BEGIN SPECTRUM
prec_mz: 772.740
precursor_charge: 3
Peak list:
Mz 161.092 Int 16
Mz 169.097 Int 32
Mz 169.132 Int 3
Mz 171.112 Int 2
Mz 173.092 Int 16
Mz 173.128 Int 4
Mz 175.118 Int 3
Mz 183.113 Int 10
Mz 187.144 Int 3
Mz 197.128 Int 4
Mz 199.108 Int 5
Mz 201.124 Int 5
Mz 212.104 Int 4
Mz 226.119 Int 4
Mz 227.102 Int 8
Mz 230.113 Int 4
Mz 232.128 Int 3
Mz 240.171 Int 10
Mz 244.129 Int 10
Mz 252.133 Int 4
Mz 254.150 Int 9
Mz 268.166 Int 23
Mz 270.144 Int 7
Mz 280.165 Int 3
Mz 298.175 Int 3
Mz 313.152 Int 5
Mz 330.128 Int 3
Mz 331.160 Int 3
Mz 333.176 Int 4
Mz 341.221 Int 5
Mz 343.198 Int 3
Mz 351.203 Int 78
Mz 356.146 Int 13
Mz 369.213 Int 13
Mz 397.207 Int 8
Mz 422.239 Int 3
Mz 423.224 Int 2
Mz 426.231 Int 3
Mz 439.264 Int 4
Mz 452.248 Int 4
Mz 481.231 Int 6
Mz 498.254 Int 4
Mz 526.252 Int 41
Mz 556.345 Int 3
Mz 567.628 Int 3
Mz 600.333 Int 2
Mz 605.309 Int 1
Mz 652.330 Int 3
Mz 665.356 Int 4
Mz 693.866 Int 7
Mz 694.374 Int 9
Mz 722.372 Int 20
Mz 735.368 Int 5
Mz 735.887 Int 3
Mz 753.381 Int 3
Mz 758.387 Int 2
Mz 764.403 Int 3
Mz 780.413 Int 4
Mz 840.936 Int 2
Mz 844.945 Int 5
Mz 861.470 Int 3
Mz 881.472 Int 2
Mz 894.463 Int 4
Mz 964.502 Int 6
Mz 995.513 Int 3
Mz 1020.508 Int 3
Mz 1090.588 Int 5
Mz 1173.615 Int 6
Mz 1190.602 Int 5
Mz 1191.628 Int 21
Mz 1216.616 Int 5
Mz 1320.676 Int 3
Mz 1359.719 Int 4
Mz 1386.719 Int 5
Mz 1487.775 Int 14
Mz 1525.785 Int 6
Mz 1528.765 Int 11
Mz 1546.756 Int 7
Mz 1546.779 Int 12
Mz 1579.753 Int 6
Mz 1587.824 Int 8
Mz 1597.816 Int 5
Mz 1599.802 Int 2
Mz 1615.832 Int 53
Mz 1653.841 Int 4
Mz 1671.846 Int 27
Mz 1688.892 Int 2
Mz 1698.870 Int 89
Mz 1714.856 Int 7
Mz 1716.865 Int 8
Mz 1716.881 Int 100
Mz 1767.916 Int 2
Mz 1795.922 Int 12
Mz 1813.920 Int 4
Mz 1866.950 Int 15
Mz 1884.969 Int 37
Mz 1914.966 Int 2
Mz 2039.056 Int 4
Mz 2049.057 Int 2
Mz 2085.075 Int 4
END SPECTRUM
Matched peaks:
161.09 y2 +AA
232.13 y3 +A
333.18 y4 +T
600.33 y7 +PAV
2049.06 y21
171.11 b1 +(+57.02)-L
268.17 b2 +P
397.21 b3 +E
526.25 b4 +E
722.37 b6 +PV
964.50 b8 +NK
1190.60 b10 +PE
1386.72 b12 +PV
693.87 b12 2+
1487.78 b13 +T
1615.83 b15 +GA
1716.88 b16 +T
1813.92 b17 +P
1884.97 b18 +A
2085.08 b20 +VT
1597.82 b15-H2O
1698.87 b16-H2O
1795.92 b17-H2O
1866.95 b18-H2O
240.17 a2
369.21 a3
498.25 a4
694.37 a6
1587.82 a15
1688.89 a16
169.10 internal-PA
169.13 internal-PV-CO
173.09 internal-AT
173.13 internal-VT-CO
183.11 internal-VT-H2O
197.13 internal-PV
199.11 internal-TP
201.12 internal-VT
212.10 internal-TGA-H2O
226.12 internal-TAA-H2O
227.10 internal-PE
230.11 internal-TGA
244.13 internal-TAA
252.13 internal-ATP-H2O
270.14 internal-ATP
280.17 internal-PVT-H2O
298.18 internal-PVT
331.16 internal-TGAT
343.20 internal-AVTA
356.15 internal-PEE
423.22 internal-PEPV
426.23 internal-PVTGA
439.26 internal-PVNK
452.25 internal-KPEP
665.36 internal-PVNKPE
Top hit: (+57.02)-LPEEPVNKPEPVTGATPAVTAAA 85%; something unlisted 15%
Monoisotopic mass: 2315.2009 Da
Intensity explained: 69%
Neutral mass: 2315.198 Da
Residues whose order the peaks leave open: P5-V6, N7-K8, P9-E10, P11-V12, G14-A15

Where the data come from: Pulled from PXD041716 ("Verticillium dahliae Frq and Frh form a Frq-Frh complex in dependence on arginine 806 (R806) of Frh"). Biological source: Verticillium dahliae JR2. Sample conditions: strain: JR2; material: mycelium; medium: simulated xylem medium; time: 2 days; extract: GFP pull-down eluate. Digested with trypsin. The peptides were measured on Q Exactive HF. Note that fragments of known charge are reported as if singly charged.